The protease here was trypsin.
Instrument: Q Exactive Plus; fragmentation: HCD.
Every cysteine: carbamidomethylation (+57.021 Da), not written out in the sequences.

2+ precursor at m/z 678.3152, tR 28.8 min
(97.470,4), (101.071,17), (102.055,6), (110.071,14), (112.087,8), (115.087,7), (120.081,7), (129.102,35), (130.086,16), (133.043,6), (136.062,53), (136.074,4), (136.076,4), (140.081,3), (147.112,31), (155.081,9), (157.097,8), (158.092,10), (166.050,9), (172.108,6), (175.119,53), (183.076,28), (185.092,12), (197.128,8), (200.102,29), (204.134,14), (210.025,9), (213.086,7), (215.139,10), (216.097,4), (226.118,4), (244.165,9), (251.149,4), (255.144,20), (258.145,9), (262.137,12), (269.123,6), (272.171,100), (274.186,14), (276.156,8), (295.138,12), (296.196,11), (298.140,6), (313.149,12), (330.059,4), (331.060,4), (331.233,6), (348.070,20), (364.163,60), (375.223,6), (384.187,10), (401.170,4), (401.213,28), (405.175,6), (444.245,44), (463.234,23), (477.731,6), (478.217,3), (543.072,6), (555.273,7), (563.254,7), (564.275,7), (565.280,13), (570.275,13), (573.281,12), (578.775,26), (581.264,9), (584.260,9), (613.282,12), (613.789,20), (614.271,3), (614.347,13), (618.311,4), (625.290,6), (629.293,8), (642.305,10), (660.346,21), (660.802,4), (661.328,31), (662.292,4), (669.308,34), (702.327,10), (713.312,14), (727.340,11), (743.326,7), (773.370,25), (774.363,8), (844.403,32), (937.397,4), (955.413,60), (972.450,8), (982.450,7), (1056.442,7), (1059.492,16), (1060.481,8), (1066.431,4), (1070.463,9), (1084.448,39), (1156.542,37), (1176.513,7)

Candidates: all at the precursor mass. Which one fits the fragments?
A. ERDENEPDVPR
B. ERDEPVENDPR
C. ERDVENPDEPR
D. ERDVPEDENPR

C, i.e. ERDVENPDEPR.

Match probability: 99%
Matched peaks:
  102.06 a1
  112.09 immonium R-NH3
  158.09 y1-NH3
  175.12 y1
  255.14 y2-NH3
  269.12 b2-NH3
  272.17 y2
  298.14 y5-H2O^2+
  384.19 y3-NH3
  401.17 b3
  401.21 y3
  478.22 b8^2+
  613.28 y5
  613.79 y10^2+
  629.29 b5
  669.31 p-H2O^2+
  727.34 y6
  743.33 b6
  937.40 b8-H2O
  955.41 b8
  1066.43 b9-H2O
  1070.46 y9
  1084.45 b9
Further peaks fit a co-eluting peptide: AQPSQAAEEPAEK [z=2] - y1 147.11, b2 200.10, y2 276.16, y4 444.25, y6 702.33, y7 773.37, y8 844.40, y10 1059.49, y11 1156.54